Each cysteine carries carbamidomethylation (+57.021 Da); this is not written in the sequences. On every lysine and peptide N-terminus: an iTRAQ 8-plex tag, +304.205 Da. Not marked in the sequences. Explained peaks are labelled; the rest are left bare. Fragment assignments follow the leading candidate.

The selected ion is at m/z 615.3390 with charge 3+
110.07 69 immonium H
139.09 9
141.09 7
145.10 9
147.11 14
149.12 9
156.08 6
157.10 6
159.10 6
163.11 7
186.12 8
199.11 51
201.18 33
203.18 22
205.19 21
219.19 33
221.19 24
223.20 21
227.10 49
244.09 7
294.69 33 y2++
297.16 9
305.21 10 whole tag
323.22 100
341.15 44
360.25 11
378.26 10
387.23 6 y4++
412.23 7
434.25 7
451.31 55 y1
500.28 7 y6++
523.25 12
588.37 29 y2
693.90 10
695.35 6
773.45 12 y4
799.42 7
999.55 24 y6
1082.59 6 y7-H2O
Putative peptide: PENVTPEGQHK - 0.55
Neutral mass: 1842.995 Da

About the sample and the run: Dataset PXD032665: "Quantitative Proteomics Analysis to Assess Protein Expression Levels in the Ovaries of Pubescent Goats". This one is from Capra hircus. Conditions of this sample: strain: Anhui white goat; material: ovary; itraq mix: prepubertal and pubertal ovaries. Digestion of the proteins employed trypsin. The data come from Q Exactive HF.